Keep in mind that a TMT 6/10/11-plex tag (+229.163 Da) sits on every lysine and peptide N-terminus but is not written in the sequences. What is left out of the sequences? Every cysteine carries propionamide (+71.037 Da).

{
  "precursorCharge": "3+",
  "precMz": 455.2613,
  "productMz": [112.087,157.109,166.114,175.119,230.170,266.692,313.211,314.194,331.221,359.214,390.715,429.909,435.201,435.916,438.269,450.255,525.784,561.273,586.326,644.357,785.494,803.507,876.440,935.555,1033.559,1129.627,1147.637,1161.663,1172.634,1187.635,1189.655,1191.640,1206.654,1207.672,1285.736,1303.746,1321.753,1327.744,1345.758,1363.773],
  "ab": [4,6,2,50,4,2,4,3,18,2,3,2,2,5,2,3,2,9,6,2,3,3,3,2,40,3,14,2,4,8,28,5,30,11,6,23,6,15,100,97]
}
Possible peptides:
  ESDKDRR: more likely than not
Precursor neutral mass: 1362.762 Da
What each peak is: 112.09 immonium R-NH3; 157.11 y1-H2O; 166.11 y2(2+); 175.12 y1; 230.17 cleaved tag; 313.21 y2-H2O; 314.19 y2-NH3; 331.22 y2; 359.21 b1; 561.27 b3; 586.33 b6-H2O(2+); 785.49 y4-H2O; 803.51 y4; 1033.56 b5; 1161.66 a6; 1172.63 b6-NH3; 1189.66 b6; 1363.77 parent

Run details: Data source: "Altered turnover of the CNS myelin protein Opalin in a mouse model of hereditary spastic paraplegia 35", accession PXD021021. Sample from Mus musculus. Recorded for this sample: material: brain myelin; mixed conditions: wild type and FA2H knockout at 6, 13 and 17 months. Enzyme used for proteolysis: trypsin. Acquisition was done on LTQ Orbitrap Velos. The software merged each recognised isotope cluster into one peak at charge 1.